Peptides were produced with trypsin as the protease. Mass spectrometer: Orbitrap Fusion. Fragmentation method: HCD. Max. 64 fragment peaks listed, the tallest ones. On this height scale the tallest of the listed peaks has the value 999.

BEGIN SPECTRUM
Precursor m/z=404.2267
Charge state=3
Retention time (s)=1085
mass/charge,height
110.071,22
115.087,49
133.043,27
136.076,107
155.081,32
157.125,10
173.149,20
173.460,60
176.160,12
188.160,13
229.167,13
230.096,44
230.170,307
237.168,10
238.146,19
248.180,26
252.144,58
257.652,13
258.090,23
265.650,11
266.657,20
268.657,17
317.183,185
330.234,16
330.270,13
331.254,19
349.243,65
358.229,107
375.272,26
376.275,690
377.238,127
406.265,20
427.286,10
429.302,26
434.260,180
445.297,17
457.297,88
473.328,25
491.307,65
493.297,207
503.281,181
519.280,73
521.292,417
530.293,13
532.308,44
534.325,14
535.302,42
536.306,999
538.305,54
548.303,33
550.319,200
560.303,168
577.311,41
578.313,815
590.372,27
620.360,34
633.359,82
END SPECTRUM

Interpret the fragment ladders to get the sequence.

Taking the precursor at m/z 404.2267 with its charge of 3+, we get a neutral mass of 1209.658 Da.

Starting from water plus a proton (19.018), the y series reads from the C-terminus:
y1 376.275: +357.257 = K(+229.16)
y2 536.306: +160.031 = C(+57.02)
y3 633.359: +97.053 = P
Whole peptide (MH+) minus the last y ion: 577.31 = a stretch that the mass alone does not identify

b ladder (N-terminus first), start = proton (1.007):
b1 377.238: +376.231 = F with the terminal +229.16
b2 434.260: +57.022 = G
b3 521.292: +87.032 = S
b4 578.313: +57.021 = G
Taking water and the last b ion from MH+ leaves 614.34 = a stretch that the mass alone does not identify

Spectrum assigned to (tmt)-FGSGPC(cam)K(tmt) (calc. 1209.658 Da).

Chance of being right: 0.99
Explained peaks:
- 133.043: Imm-C(cam)
- 155.081: GP internal
- 230.096: PC(cam)-CO internal
- 230.170: intact tag
- 258.090: PC(cam) internal
- 268.657: y2²⁺
- 317.183: y3²⁺
- 349.243: a1
- 376.275: y1
- 377.238: b1
- 406.265: a2
- 434.260: b2
- 493.297: a3
- 503.281: b3-H2O
- 519.280: y2-NH3
- 521.292: b3
- 536.306: y2
- 550.319: a4
- 560.303: b4-H2O
- 578.313: b4
- 633.359: y3